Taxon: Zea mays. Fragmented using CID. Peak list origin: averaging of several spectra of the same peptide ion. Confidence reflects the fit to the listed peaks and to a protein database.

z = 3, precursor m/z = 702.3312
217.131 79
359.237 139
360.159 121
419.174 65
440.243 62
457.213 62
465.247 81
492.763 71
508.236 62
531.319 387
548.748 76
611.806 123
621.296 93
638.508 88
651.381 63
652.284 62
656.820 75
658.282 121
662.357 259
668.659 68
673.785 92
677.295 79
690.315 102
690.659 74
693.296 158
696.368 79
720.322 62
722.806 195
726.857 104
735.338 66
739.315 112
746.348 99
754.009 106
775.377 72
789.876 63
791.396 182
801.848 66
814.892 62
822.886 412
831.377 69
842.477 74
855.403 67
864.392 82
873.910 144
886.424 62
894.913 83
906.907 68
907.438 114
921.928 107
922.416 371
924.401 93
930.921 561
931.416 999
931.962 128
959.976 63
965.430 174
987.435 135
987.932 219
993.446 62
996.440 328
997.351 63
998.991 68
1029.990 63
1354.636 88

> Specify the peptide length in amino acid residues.
19 residues long.

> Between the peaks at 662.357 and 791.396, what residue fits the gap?
Subtraction gives 129.039, which matches the residue mass of glutamate (E) (129.043).

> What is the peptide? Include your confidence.
IMDTPGHVNFSDEMTAALR [secure]

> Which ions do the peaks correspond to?
y17++ isotope 931.416
y17++ 930.921
y15++ 822.886
y5 531.319
y17-NH3++ 922.416
y18++ 996.440
y6 662.357
y18-NH3++ 987.932
y7 791.396
b9 965.430
y3 359.237
y18-H2O++ 987.435
b3 360.159
y17-H2O++ 921.928
y16-H2O++ 864.392
a2 217.131
y9 993.446

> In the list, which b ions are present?
b3 and b9.

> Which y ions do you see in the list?
y3, y5, y6, y7, y9, y15, y17 and y18.

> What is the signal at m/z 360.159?
At m/z 360.159: b3, corresponding to the first 3 residues (IMD), charge 1+.